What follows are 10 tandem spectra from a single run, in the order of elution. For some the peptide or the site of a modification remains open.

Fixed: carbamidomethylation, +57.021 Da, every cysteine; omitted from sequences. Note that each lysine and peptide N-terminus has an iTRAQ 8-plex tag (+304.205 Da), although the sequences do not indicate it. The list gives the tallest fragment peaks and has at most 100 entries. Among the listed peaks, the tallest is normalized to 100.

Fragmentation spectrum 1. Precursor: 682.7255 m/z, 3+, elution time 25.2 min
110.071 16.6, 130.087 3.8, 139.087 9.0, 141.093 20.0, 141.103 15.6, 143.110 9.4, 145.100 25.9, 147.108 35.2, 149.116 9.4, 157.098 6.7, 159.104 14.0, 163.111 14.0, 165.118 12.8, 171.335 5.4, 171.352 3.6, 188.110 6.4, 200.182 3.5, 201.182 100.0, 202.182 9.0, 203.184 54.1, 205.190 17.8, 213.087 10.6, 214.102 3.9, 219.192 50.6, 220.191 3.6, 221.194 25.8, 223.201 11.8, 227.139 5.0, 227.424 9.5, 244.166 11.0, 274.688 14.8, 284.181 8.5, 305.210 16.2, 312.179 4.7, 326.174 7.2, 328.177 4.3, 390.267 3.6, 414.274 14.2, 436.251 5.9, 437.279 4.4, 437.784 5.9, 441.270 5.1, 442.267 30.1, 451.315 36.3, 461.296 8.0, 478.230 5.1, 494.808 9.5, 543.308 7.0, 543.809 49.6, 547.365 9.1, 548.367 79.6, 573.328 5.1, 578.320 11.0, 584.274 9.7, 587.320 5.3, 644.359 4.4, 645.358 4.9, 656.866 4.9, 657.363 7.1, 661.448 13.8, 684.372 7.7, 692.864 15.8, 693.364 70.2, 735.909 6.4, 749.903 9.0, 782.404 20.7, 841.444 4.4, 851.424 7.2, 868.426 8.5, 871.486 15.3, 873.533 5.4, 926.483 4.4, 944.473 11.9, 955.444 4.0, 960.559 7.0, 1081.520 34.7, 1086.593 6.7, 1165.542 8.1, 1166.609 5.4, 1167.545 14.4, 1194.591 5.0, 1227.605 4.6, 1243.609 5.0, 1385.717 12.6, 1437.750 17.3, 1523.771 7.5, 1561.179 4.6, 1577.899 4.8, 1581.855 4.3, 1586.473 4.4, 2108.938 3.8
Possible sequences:
1. HKD(-18.01)DSPDLPK (confidence 45%)
2. HKDD(-18.01)SPDLPK (confidence 45%)
Peak identities (best match): H immonium 110.071 | y2++ 274.688 | tag ion 305.210 | a1 414.274 | b2++ 437.784 | b1 442.267 | y1 451.315 | b4++ 543.809 | y2 548.367 | b5-H2O++ 578.320 | b5++ 587.320 | y3 661.448 | b7++ 693.364 | b8++ 749.903 | y5 873.533 | y6 960.559 | b4 1086.593 | b7 1385.717

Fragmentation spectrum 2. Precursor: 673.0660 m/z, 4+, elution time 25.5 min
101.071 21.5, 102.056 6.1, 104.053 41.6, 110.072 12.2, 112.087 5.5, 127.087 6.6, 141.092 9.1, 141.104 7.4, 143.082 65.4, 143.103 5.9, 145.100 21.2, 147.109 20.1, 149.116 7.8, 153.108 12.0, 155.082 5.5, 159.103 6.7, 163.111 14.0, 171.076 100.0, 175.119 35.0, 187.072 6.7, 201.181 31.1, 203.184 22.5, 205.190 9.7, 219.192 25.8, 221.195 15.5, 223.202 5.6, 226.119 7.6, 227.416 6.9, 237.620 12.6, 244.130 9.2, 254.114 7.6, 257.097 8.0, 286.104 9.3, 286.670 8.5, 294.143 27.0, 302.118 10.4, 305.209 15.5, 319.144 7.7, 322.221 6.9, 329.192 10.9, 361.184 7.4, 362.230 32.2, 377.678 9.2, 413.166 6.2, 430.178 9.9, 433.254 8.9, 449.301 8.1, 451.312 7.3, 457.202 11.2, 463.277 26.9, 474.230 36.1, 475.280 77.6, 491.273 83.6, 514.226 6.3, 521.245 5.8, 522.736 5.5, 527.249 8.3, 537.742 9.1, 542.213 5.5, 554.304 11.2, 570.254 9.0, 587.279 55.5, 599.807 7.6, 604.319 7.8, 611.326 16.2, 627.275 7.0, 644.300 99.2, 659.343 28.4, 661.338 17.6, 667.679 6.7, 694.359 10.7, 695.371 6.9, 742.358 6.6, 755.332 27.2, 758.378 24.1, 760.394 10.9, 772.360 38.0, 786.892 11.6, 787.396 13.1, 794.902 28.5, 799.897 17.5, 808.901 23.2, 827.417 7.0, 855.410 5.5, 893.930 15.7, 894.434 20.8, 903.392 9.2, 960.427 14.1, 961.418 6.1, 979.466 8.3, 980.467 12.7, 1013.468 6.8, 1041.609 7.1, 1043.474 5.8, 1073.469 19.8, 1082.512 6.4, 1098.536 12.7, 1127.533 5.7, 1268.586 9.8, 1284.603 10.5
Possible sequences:
1. GEP(+15.99)GPGGRP(+15.99)GFP(+15.99)GTP(+15.99)GMQGP(+15.99)P(+15.99)GER (confidence 40%)
2. GEP(+15.99)GP(+15.99)GGRPGFP(+15.99)GTP(+15.99)GMQGP(+15.99)P(+15.99)GER (confidence 30%)
3. none of these (confidence 30%)
Peak identities (best match): Q immonium 101.071 | E immonium 102.056 | M immonium 104.053 | R-NH3 immonium 112.087 | GP-CO internal 127.087 | P(+15.99)G-CO internal 143.082 | GP internal 155.082 | P(+15.99)G internal 171.076 | y1 175.119 | GE internal 187.072 | y4++ 237.620 | y5++ 294.143 | P(+15.99)GM internal 302.118 | y3 361.184 | b1 362.230 | y7-H2O++ 377.678 | P(+15.99)P(+15.99)GE internal 413.166 | P(+15.99)GMQ internal 430.178 | y4-NH3 457.202 | a2 463.277 | y4 474.230 | b2 491.273 | y5-NH3 570.254 | y5 587.279 | b10++ 599.807 | b3 604.319 | y6-NH3 627.275 | y6 644.300 | b4 661.338 | y7-NH3 755.332 | b13++ 758.378 | y7 772.360 | b14-H2O++ 799.897 | b14++ 808.901 | b16++ 893.930 | b16++ 13C 894.434 | y8 903.392 | y9 960.427 | y21++ 1043.474 | y10 1073.469

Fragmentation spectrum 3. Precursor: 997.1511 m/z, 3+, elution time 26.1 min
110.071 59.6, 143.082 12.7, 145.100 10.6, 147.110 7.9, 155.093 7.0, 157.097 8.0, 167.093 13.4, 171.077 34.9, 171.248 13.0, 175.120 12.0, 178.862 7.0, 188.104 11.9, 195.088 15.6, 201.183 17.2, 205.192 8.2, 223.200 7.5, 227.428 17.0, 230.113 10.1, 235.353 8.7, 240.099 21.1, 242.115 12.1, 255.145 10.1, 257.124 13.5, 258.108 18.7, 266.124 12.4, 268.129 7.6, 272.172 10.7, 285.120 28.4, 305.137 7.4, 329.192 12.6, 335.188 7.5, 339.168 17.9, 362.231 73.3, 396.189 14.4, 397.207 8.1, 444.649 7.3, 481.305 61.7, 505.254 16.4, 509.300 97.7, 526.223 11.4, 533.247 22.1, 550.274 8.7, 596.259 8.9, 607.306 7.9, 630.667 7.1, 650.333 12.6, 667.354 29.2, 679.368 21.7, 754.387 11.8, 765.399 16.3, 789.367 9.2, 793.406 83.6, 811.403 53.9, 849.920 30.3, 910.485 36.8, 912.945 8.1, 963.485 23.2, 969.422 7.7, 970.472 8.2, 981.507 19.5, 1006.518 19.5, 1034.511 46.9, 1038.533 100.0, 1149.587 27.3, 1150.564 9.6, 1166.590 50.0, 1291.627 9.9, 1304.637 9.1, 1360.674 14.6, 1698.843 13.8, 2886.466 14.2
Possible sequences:
1. GFP(+15.99)GNP(+15.99)GAP(+15.99)GSP(+15.99)GPAGHQGAVGSP(+15.99)GPAGPR (confidence 65%)
2. none of these (confidence 35%)
Peak identities: H immonium 110.071 | P(+15.99)G-CO internal 143.082 | VG internal 157.097 | GH-CO internal 167.093 | P(+15.99)G internal 171.077 | y1 175.120 | GH internal 195.088 | P(+15.99)GS-H2O internal 240.099 | P(+15.99)GA internal 242.115 | y2-NH3 255.145 | QGA internal 257.124 | P(+15.99)GS internal 258.108 | HQ internal 266.124 | P(+15.99)GP internal 268.129 | y2 272.172 | P(+15.99)GN internal 285.120 | y3 329.192 | P(+15.99)GPA internal 339.168 | b1 362.231 | P(+15.99)GPAG internal 396.189 | y9-H2O++ 397.207 | a2 481.305 | b2 509.300 | P(+15.99)GNP(+15.99)GA internal 526.223 | P(+15.99)GPAGH internal 533.247 | y7-NH3 650.333 | y7 667.354 | b4 679.368 | y8 754.387 | b5 793.406 | y9 811.403 | y19++ 849.920 | y10 910.485 | y21-H2O++ 912.945 | b7 963.485 | y11 981.507 | b8 1034.511 | y12 1038.533 | y13-NH3 1149.587 | y13 1166.590 | b11 1291.627 | y15 1360.674 | y19 1698.843

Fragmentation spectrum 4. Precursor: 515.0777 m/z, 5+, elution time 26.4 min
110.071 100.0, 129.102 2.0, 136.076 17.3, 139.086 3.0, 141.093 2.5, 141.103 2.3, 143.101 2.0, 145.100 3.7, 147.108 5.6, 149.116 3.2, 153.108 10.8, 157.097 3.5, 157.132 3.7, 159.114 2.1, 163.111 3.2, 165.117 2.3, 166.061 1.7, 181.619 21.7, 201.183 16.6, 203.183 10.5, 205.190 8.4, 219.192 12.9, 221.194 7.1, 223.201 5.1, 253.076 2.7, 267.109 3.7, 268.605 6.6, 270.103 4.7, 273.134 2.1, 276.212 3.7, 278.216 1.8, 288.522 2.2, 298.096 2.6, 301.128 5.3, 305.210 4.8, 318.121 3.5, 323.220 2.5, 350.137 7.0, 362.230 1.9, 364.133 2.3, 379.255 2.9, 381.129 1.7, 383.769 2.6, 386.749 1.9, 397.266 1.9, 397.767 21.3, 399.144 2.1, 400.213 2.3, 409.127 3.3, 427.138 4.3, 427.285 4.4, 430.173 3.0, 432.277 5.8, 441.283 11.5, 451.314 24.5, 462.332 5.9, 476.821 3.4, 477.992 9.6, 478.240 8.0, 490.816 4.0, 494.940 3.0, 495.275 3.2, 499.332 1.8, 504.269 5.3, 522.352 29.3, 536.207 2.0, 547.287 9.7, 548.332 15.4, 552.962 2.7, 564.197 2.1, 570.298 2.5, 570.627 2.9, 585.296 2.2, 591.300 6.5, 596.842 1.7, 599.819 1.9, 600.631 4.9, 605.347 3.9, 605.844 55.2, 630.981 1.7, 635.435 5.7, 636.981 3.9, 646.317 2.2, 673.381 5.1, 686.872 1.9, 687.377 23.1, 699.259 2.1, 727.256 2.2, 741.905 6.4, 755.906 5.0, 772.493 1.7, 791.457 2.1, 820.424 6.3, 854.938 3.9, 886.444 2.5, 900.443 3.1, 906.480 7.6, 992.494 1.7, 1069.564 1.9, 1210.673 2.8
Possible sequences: no reliable match

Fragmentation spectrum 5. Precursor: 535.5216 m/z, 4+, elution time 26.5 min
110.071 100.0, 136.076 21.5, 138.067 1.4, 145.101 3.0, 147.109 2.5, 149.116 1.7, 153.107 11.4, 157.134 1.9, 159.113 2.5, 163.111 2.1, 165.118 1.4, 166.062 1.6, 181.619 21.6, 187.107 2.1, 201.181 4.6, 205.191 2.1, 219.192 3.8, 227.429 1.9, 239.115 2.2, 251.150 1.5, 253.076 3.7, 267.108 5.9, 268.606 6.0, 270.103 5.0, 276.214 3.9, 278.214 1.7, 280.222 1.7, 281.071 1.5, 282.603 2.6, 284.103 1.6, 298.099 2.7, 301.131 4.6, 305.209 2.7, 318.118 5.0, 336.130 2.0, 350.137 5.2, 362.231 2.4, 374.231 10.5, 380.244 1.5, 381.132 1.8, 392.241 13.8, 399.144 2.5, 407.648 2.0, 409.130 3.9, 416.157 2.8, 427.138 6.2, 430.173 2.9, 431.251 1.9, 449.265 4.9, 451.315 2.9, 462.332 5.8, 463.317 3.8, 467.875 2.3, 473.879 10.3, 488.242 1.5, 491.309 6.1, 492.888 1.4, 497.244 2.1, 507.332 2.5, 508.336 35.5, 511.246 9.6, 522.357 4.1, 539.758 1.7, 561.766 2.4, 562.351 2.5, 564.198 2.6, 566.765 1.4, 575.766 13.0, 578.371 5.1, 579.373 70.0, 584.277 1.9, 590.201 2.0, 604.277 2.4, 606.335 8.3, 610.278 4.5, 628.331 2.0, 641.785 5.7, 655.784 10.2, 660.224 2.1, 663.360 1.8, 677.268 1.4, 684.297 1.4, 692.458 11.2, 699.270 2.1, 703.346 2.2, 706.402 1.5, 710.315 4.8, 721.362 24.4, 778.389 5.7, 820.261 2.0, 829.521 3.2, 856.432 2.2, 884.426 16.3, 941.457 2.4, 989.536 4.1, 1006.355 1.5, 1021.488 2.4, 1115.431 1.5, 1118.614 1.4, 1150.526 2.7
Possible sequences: unidentified

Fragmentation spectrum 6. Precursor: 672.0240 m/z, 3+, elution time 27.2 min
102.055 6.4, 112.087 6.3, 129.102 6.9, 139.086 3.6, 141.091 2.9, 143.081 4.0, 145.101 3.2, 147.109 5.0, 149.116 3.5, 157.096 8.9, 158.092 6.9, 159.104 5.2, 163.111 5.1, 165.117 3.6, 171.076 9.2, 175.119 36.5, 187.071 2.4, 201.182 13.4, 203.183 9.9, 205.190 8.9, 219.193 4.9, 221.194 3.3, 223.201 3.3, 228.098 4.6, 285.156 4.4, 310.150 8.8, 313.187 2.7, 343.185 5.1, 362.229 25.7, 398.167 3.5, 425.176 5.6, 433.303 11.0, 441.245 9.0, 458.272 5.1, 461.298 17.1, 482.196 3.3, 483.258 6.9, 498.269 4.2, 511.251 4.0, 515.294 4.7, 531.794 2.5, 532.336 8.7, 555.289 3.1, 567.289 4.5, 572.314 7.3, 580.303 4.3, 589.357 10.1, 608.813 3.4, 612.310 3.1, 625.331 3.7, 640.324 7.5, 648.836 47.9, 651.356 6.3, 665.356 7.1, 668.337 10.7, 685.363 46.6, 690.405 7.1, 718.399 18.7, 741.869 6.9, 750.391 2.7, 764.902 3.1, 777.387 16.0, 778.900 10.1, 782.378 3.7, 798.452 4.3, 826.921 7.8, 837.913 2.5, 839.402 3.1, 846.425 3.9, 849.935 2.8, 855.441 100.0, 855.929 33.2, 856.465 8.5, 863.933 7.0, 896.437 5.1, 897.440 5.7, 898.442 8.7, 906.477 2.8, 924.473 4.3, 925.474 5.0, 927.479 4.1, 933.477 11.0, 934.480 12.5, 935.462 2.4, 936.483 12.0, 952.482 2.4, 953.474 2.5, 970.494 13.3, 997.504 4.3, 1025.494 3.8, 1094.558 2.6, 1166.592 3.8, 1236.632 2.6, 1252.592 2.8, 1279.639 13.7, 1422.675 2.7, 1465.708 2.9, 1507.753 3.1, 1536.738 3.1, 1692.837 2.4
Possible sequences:
1. GVAGEP(+15.99)GRDGLP(+15.99)GGP(+15.99)GLR (confidence 75%)
2. none of these (confidence 25%)
Peak identities: E immonium 102.055 | R-NH3 immonium 112.087 | P(+15.99)G-CO internal 143.081 | y1-NH3 158.092 | P(+15.99)G internal 171.076 | y1 175.119 | GE internal 187.071 | P(+15.99)GG internal 228.098 | y7++ 343.185 | b1 362.229 | P(+15.99)GGP(+15.99)G internal 398.167 | a2 433.303 | y4-NH3 441.245 | y4 458.272 | b2 461.298 | y5-NH3 498.269 | P(+15.99)GGP(+15.99)GL internal 511.251 | y5 515.294 | b3 532.336 | y6-NH3 555.289 | y6 572.314 | b9++ 580.303 | b4 589.357 | b10++ 608.813 | P(+15.99)GRDGL internal 612.310 | y13-NH3++ 640.324 | y13++ 648.836 | b11++ 665.356 | y7-NH3 668.337 | y7 685.363 | a5 690.405 | b5 718.399 | y15++ 741.869 | b13++ 750.391 | y16++ 777.387 | b14++ 778.900 | y8 798.452 | y17++ 826.921 | b16++ 863.933 | y10-H2O 952.482 | y10-NH3 953.474 | y10 970.494 | y12-NH3 1166.592 | y13-NH3 1279.639 | y15-NH3 1465.708 | y16-NH3 1536.738

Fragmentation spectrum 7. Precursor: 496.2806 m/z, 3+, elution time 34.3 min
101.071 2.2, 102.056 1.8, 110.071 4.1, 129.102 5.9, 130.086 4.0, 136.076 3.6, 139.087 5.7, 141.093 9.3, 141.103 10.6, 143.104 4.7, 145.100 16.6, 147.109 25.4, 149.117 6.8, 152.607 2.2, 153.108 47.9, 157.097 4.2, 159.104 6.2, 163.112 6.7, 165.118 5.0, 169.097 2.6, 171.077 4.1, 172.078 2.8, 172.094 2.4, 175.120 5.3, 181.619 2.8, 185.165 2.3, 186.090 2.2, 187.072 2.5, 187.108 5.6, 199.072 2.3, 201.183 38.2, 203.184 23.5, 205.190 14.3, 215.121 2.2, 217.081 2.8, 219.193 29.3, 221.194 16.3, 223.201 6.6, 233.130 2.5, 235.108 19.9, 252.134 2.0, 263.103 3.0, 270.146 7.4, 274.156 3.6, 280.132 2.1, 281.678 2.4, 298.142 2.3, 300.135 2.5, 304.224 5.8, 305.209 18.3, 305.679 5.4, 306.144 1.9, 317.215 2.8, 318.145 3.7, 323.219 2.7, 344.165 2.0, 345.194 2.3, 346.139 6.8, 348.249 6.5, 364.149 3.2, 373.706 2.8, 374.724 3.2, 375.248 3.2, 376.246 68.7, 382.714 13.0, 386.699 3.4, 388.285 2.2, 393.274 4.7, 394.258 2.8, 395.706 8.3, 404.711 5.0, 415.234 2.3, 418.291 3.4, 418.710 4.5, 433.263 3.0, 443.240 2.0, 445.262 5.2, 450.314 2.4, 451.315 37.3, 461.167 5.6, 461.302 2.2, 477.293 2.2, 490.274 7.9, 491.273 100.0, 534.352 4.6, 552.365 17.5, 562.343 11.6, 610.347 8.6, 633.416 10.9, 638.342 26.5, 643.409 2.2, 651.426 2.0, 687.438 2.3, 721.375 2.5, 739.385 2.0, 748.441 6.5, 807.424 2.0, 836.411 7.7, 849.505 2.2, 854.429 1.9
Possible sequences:
1. ADFTD(-18.01)VTK (confidence 85%)
2. none of these (confidence 15%)
Elemental formula: C53[13C]14H107N15[15N]2O20 | Bond coverage: 7 of 7 | Order not fixed by the main ion series: none
Peak identities: tag ion 305.209 | y3-H2O++ 317.215 | FTD(-18.01) internal 346.139 | a1 348.249 | DFT internal 364.149 | y4++ 374.724 | b1 376.246 | y1 451.315 | p-H2O+++ 490.274 | b2 491.273 | y2-H2O 534.352 | y2 552.365 | a3 610.347 | y3-H2O 633.416 | b3 638.342 | y3 651.426 | b4-H2O 721.375 | b4 739.385 | y4 748.441 | b5 836.411 | y5 849.505

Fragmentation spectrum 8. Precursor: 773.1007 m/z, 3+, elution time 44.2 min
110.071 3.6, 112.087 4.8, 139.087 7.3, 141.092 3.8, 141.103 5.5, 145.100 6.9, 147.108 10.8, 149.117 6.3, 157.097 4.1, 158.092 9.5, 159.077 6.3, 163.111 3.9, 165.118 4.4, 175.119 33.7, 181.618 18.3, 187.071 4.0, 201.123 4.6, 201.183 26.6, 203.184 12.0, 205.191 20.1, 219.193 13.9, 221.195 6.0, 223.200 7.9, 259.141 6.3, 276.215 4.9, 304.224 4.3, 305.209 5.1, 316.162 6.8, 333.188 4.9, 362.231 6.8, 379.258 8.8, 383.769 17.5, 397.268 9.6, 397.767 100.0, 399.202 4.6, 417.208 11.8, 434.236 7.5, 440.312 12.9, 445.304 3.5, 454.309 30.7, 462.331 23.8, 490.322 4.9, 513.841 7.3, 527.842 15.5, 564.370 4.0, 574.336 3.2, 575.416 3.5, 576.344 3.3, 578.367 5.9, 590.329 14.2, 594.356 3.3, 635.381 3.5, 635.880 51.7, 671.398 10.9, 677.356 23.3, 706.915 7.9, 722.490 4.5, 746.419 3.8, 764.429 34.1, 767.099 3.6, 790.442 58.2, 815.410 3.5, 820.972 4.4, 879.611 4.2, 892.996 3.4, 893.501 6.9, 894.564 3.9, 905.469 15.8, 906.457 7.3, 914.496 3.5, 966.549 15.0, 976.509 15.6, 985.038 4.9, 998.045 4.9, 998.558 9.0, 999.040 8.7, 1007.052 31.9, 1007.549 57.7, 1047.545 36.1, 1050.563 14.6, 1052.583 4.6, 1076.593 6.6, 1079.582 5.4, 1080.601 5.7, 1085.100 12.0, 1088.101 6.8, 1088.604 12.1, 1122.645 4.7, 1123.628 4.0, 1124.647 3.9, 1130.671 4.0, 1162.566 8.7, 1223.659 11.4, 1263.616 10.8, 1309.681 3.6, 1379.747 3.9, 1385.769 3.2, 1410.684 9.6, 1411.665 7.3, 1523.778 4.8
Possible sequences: no confident match

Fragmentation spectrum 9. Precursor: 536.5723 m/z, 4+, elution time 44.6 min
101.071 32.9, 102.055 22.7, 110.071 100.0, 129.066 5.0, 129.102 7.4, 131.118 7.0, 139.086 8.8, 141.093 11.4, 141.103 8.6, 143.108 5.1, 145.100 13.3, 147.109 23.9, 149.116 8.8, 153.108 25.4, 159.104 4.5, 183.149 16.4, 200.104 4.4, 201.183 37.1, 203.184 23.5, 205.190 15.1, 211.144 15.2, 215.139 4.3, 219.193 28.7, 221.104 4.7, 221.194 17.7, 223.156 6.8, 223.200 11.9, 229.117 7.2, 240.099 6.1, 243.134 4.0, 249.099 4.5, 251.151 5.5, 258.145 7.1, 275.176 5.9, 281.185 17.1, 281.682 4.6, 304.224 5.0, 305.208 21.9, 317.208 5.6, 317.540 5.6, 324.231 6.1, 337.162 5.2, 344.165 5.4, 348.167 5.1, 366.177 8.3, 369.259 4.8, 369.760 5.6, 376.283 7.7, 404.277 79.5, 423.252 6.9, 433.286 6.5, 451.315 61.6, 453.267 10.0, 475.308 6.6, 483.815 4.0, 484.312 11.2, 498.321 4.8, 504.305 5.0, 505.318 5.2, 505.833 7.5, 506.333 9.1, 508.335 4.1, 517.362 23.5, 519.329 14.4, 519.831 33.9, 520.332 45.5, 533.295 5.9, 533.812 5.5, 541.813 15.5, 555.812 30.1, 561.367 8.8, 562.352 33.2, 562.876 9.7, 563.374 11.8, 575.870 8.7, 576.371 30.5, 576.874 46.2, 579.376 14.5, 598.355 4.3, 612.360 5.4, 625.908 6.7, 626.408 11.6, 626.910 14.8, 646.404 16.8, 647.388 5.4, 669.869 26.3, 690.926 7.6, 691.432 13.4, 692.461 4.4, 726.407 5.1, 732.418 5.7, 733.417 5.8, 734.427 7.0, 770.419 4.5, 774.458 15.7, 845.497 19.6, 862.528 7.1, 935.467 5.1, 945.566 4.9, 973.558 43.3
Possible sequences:
1. VIEQAQHIN(+0.98)LLQK (confidence 95%)
Elemental formula: C82[13C]14H163N25[15N]2O27 | Bond coverage: 12 of 12 | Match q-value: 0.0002 | Order not fixed by the main ion series: none
Peak identities: Q immonium 101.071 | E immonium 102.055 | H immonium 110.071 | y2-NH3++ 281.682 | tag ion 305.208 | AQH internal 337.162 | HIN(+0.98) internal 366.177 | a1 376.283 | b1 404.277 | y1 451.315 | b2 517.362 | b7++ 555.812 | y2-H2O 561.367 | y2-NH3 562.352 | y2 579.376 | b8++ 612.360 | b3 646.404 | b9++ 669.869 | y3 692.461 | b10++ 726.407 | b4 774.458 | b5 845.497 | a6 945.566 | b6 973.558

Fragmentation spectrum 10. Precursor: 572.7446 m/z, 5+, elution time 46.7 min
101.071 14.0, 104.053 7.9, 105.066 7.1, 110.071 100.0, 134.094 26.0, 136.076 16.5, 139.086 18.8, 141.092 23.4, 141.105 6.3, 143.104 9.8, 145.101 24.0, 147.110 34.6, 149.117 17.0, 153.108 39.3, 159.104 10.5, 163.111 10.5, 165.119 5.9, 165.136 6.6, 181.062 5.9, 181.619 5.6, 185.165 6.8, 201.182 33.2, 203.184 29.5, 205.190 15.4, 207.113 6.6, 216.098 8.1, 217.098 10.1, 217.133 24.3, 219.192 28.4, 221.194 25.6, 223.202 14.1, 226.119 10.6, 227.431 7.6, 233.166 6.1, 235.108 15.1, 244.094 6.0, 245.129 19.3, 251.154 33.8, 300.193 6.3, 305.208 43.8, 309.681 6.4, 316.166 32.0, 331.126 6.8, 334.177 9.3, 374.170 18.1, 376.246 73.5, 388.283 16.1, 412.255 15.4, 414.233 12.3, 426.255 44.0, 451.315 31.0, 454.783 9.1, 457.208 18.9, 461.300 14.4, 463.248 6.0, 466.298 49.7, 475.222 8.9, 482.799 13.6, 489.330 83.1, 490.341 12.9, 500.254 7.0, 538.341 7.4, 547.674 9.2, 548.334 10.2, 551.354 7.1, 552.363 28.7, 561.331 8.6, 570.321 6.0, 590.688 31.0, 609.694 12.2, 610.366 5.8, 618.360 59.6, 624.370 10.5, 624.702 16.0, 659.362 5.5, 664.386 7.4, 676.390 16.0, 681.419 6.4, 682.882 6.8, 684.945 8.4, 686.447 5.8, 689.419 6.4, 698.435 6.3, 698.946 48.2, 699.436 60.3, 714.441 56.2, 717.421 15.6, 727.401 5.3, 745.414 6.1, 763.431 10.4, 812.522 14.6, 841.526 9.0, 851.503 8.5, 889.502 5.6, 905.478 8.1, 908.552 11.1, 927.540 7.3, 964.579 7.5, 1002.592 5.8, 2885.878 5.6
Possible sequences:
1. ALPQHLKPFETLLSQN(-17.03)K (confidence 55%)
2. ALPQHLKPFETLLSQ(-17.03)NK (confidence 15%)
3. none of these (confidence 30%)
Peak identities (best match): Q immonium 101.071 | H immonium 110.071 | PFE internal 374.170 | b1 376.246 | b5++ 426.255 | y1 451.315 | b7+++ 466.298 | b6++ 482.799 | b2 489.330 | b9+++ 547.674 | y2 548.334 | b10+++ 590.688 | b11+++ 624.370 | b11+++ 13C 624.702 | y3-NH3 659.362 | y3 676.390 | a4 686.447 | b7++ 698.946 | b4 714.441 | y4-H2O 745.414 | y4 763.431 | b5 851.503 | b11-NH3++ 927.540 | b6 964.579

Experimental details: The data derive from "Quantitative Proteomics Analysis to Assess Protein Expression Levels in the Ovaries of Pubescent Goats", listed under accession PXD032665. Sample origin: Capra hircus. Sample details: strain: Anhui white goat; material: ovary; itraq mix: prepubertal and pubertal ovaries. Cleavage enzyme: trypsin. Acquisition instrument: Q Exactive HF.